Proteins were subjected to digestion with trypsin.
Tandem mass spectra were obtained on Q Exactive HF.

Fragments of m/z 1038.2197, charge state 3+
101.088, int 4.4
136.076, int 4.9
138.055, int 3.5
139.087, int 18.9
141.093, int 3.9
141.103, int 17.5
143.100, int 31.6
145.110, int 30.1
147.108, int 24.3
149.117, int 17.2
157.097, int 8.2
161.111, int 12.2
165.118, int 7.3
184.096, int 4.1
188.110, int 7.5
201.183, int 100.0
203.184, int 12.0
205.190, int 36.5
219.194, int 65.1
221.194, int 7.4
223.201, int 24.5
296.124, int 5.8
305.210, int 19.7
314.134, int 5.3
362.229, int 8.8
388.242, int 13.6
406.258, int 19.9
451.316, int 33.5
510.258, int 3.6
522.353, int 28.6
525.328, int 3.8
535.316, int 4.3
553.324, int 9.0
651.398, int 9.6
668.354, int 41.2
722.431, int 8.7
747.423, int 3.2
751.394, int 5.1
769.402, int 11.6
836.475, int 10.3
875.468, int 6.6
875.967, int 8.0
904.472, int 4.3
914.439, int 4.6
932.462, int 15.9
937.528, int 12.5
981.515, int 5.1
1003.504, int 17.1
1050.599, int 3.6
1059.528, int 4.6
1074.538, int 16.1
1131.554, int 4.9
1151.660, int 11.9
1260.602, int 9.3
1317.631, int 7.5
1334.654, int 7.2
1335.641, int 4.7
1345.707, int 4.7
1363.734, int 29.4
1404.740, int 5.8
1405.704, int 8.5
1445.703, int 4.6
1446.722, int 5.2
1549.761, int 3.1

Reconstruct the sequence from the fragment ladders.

The precursor sits at m/z 1038.2197 with charge 3+, so the neutral mass is 3111.637 Da.

y-ion ladder, read starting at the C-terminus, from H2O plus a proton (19.018):
y1 451.316: +432.298 = K(+304.21)
y2 522.353: +71.037 = A
y3 651.398: +129.045 = E
y4 722.431: +71.033 = A
y5 836.475: +114.044 = N
y6 937.528: +101.053 = T
y7 1050.599: +113.071 = L/I
y8 1151.660: +101.061 = T
y10 1363.734: +212.074 = a gap that fits D + P (order open)
Remaining mass between the last y ion and MH+: 1748.91 = a stretch that the mass alone does not identify

Take a proton (1.007) as the start and read the b series from the N-terminus:
b1 406.258: +405.251 = T with the terminal +304.21
b2 553.324: +147.066 = F
b3 668.354: +115.030 = D
b4 769.402: +101.048 = T
b5 932.462: +163.060 = Y
b6 1003.504: +71.042 = A
b7 1074.538: +71.034 = A
b8 1131.554: +57.016 = G
b9 1260.602: +129.048 = E
b10 1317.631: +57.029 = G

b 1317.631 plus y 1363.734 differs from the neutral mass plus two protons by 432.29 = K(+304.21)

Sequence with mass gaps: (itraq8)-TFDTYAAGEGK(itraq8)[212.074]TLTNAEAK(itraq8). Any L could be I.

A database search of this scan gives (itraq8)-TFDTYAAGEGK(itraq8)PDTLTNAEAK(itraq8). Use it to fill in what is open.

212.074 Da is PD, whose residues add up to 212.080.
Total: 3111.649 Da calculated, 3111.637 Da from the precursor.

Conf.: confident
Assignments: b3 = 668.354, y1 = 451.316, y10 = 1363.734, y2 = 522.353, b1 = 406.258, cleaved tag = 305.210, b6 = 1003.504, b7 = 1074.538, b5 = 932.462, y6 = 937.528, y8 = 1151.660, b4 = 769.402, y5 = 836.475, y3 = 651.398, b9 = 1260.602, b2 = 553.324, y4 = 722.431, b11²⁺ M+1 = 875.967, b10 = 1317.631, b11²⁺ = 875.468, int PDT-H2O = 296.124, int PDT = 314.134, b13²⁺ = 981.515, b4-H2O = 751.394, b8 = 1131.554, imm. Y = 136.076, y10-H2O = 1345.707, b5-H2O = 914.439, a5 = 904.472, b2-H2O = 535.316, a2 = 525.328, y7 = 1050.599